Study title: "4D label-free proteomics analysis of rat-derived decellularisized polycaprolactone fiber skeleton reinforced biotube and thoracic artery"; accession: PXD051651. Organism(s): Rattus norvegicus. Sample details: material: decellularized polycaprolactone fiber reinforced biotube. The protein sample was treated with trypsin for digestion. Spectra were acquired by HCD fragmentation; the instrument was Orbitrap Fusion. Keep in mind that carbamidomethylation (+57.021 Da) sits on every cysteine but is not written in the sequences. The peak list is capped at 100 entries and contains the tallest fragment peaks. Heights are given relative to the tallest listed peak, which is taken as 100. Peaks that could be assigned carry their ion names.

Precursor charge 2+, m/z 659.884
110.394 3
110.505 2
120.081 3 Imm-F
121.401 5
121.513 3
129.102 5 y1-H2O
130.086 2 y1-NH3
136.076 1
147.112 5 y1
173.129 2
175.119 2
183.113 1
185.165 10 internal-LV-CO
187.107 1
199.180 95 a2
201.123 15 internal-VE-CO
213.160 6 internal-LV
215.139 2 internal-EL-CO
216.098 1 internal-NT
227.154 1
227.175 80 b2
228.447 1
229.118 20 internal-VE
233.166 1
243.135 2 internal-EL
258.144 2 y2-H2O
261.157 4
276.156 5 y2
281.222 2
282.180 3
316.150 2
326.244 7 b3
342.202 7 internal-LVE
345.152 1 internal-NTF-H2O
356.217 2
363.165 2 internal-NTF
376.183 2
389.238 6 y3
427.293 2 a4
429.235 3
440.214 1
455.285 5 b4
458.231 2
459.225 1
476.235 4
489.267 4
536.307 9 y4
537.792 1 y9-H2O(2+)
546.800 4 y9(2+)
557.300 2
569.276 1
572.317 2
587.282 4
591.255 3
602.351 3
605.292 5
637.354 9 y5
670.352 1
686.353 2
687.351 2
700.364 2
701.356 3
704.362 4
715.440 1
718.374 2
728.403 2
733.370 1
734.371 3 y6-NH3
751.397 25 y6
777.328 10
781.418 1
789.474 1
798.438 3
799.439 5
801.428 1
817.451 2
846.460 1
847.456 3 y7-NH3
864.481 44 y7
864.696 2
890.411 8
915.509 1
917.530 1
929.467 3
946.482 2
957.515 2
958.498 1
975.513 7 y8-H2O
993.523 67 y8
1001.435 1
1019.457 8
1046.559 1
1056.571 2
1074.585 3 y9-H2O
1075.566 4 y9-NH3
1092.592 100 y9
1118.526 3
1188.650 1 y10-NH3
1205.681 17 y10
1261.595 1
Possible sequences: {"ILVELNTFLEK": 0.99}
Calculated monoisotopic mass: 1317.7544 Da | Intensity explained: 79% | Precursor neutral mass: 1317.753 Da | Order not fixed by the main ion series: none
Likely interfering peptide: KIEDLGAAMEEALILDNK (3+), giving y2 261.157, y3 376.183, y4 489.267, y5 602.351, b8 798.438, y8 915.509